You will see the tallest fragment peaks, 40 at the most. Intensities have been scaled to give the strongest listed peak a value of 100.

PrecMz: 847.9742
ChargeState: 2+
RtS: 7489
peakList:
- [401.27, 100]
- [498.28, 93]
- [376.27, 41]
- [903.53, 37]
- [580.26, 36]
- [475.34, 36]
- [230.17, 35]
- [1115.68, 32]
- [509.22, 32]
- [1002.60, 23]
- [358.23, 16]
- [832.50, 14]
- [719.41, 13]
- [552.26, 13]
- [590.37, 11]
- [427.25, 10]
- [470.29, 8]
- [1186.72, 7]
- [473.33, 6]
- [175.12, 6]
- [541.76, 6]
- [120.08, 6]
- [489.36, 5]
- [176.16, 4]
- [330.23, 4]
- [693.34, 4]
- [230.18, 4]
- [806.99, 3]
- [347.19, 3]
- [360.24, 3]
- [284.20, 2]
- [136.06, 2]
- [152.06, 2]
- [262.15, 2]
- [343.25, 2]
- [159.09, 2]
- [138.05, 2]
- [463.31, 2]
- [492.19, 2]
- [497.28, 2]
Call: [TMT6plex]-QC[Trioxidation]ALVALEDVK[TMT6plex] 90%
Modified residues: a TMT 6/10/11-plex tag on the N-terminus, trioxidation on C2 and a TMT 6/10/11-plex tag on K11
Precursor error: +0.7 ppm
Intensity explained: 57%
Cleavages seen: 10 of 10
Source protein: 6-phosphofructo-2-kinase/fructose-2,6-bisphosphatase 2 (PFKFB2, O60825)
Residues: 104-114
Measured neutral mass: 1693.934 Da
Peak identities: y1 at 376.27, y2 at 475.34, y3 at 590.37, y4 at 719.41, y5 at 832.50, y6 at 903.53, y7 at 1002.60, y8 at 1115.68, y9 at 1186.72, b1 at 358.23, b2 at 509.22, b3 at 580.26, b4 at 693.34, b2-NH3 at 492.19, a1 at 330.23, a3 at 552.26, internal-ALV at 284.20, whole tag at 230.17

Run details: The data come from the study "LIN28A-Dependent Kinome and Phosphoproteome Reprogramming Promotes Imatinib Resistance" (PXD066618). The specimen is from Homo sapiens. Recorded for this sample: material: cells; medium: IMDM with GlutaMAX and 10% fetal bovine serum; extract: pSer/pThr phosphopeptides (Ti4+-IMAC). The digestion used trypsin. Spectra were recorded on Q Exactive Plus using HCD fragmentation.